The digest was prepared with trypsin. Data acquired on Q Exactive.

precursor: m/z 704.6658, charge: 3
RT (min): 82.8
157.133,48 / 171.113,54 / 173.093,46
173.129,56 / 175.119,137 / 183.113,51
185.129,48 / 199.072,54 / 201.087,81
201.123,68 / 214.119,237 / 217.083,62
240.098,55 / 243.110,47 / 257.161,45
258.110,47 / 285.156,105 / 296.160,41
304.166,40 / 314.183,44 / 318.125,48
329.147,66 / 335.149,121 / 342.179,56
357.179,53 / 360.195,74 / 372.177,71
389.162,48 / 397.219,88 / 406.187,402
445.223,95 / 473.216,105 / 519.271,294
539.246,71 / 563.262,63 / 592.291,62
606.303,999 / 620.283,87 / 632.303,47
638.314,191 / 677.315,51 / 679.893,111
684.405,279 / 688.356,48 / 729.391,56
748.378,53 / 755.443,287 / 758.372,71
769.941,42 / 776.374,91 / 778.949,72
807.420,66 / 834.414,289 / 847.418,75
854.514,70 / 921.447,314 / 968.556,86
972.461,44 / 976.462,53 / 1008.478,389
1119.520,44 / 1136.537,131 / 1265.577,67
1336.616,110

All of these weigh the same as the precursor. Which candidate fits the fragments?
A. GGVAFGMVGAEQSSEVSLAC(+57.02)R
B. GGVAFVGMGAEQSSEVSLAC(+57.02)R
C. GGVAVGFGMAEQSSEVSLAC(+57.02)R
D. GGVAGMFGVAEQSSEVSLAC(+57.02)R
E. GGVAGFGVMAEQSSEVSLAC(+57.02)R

Answer: D
Tally of matched b and y ions: 17 for A, 16 for B, 16 for C, 19 for D and 17 for E.

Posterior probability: 99%
Fragment annotation:
157.133	internal LA-CO
171.113	internal VA
173.093	internal AE-CO
173.129	internal SL-CO
175.119	y1
183.113	internal SL-H2O
185.129	internal LA
199.072	internal SE-H2O
201.087	internal AE
201.123	internal SL
214.119	b3
217.083	internal SE
240.098	internal EQ-H2O
257.161	a4
258.110	internal EQ
285.156	b4
304.166	internal FGV
314.183	a5
318.125	y2-NH3
329.147	internal AEQ
335.149	y2
342.179	b5
357.179	internal GVAE
389.162	y3-NH3
406.187	y3
445.223	a6
473.216	b6
519.271	y4
592.291	a7
606.303	y5
620.283	b7
748.378	a9
758.372	b9-H2O
776.374	b9
834.414	y7
847.418	b10
921.447	y8
976.462	b11
1008.478	y9
1119.520	y10-NH3
1136.537	y10
1265.577	y11
1336.616	y12